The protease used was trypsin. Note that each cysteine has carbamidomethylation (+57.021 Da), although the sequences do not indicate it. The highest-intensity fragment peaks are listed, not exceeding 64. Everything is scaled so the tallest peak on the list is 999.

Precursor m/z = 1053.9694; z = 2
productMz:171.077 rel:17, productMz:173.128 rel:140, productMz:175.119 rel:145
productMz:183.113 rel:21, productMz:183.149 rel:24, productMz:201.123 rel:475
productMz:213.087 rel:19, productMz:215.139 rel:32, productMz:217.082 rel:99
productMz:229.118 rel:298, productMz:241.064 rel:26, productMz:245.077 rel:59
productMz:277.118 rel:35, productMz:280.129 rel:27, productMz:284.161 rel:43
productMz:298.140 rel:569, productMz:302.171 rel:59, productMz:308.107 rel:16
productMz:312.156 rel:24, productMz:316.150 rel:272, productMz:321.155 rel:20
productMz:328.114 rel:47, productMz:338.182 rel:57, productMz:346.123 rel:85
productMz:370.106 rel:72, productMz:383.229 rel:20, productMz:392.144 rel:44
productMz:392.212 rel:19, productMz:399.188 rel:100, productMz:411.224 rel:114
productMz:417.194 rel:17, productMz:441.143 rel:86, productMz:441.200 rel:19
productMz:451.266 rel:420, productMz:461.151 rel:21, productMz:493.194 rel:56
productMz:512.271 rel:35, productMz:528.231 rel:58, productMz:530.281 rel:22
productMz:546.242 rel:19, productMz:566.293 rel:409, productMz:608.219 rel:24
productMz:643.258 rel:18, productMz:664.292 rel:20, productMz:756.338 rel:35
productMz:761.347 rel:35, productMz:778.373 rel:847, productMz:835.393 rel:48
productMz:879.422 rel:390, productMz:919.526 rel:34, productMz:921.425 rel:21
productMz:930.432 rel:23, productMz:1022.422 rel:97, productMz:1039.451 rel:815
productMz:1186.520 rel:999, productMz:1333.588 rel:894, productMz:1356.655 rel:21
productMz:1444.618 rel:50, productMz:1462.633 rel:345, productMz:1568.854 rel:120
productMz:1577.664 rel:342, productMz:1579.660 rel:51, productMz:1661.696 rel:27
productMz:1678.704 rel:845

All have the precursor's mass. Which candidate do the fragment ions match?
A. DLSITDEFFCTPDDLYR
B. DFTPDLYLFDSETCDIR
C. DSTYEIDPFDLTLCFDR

Answer: A
The matched b and y ions number 16 for A, 1 for B and 1 for C.

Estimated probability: 0.99
Matched peaks: {"y1": 175.119, "a2": 201.123, "internal-PD": 213.087, "internal-IT": 215.139, "internal-TD": 217.082, "b2": 229.118, "internal-DE": 245.077, "internal-EF": 277.118, "internal-SIT-H2O": 284.161, "b3-H2O": 298.140, "internal-SIT": 302.171, "internal-FC": 308.107, "b3": 316.150, "y2-NH3": 321.155, "internal-PDD": 328.114, "y2": 338.182, "internal-TDE": 346.123, "internal-DEF": 392.144, "b4-H2O": 411.224, "internal-PDDL": 441.200, "y3": 451.266, "internal-TDEF": 493.194, "b5-H2O": 512.271, "b5": 530.281, "y4": 566.293, "y5-NH3": 664.292, "b7-H2O": 756.338, "y6-NH3": 761.347, "y6": 778.373, "y7": 879.422, "b8": 921.425, "y8-NH3": 1022.422, "y8": 1039.451, "y9": 1186.520, "y10": 1333.588, "y11-H2O": 1444.618, "y11": 1462.633, "y12": 1577.664, "y13": 1678.704}